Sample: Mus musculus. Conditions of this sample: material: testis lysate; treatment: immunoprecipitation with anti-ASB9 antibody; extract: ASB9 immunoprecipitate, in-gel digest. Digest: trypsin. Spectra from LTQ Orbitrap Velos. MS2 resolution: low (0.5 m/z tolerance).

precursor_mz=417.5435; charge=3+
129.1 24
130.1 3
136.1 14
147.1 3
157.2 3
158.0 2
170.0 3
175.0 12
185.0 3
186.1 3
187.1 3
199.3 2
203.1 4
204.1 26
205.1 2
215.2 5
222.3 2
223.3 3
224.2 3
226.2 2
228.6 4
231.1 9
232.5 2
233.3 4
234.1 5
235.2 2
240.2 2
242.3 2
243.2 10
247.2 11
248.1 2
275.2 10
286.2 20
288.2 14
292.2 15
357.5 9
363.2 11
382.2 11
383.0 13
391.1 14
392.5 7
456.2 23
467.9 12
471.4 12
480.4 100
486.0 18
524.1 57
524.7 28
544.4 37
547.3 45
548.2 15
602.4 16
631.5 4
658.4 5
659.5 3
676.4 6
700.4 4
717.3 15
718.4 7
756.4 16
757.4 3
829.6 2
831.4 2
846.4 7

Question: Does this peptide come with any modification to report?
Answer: No, nothing to report.

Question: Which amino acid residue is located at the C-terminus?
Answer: It is lysine (K).

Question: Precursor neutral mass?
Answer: Neutral mass = 3 × (m/z − 1.00728) = 1249.609 Da.

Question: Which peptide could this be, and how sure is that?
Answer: YKLENFHDGK
Confidence: very high

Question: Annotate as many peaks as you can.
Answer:
- 129.1: y1-H2O
- 136.1: imm(Y)
- 147.1: y1
- 187.1: y2-NH3
- 203.1: b3 2+
- 204.1: y2
- 228.6: y4 2+
- 275.2: b2-NH3
- 292.2: b2
- 456.2: y4
- 471.4: y8-H2O 2+
- 480.4: y8 2+
- 524.1: b8 2+
- 544.4: y9 2+
- 717.3: y6
- 718.4: y6 isotope
- 846.4: y7

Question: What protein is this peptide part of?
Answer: RNA-binding protein 12B-B (Rbm12b2, Q66JV4), residues 734 to 743.

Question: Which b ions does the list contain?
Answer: b2, b3 and b8.

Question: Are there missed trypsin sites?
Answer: The enzyme failed to cut after K2, giving a count of 1.